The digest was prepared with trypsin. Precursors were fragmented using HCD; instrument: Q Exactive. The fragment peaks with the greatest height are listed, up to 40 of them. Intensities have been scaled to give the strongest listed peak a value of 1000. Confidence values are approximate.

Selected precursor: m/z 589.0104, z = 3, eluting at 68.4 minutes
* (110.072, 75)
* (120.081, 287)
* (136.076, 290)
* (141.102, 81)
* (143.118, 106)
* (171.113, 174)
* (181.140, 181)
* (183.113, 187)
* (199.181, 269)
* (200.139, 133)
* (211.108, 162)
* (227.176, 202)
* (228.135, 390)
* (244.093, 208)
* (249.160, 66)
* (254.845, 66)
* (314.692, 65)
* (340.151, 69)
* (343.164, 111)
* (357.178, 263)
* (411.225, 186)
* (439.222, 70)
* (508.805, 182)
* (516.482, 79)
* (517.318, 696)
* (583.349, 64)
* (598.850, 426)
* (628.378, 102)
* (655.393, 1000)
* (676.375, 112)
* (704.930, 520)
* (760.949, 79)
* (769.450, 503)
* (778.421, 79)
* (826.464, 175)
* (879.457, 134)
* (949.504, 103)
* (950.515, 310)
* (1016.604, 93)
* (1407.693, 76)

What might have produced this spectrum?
{"LNEVLYPPLR[+6.0201]PSQAR[+6.0201]": "almost certain, 99%"}

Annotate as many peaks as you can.
136.076 Y immonium
181.140 y1
200.139 a2
211.108 b2-17
228.135 b2
244.093 int(NE)
340.151 b3-17
343.164 int(NEV)
357.178 b3
439.222 b4-17
508.805 y9-17(2+)
517.318 y9(2+)
598.850 y10(2+)
655.393 y11(2+)
704.930 y12(2+)
769.450 y13(2+)
826.464 y14(2+)
1016.604 y9-17

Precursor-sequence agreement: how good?
We calculate m/z 589.0101, so the error is +0.5 ppm.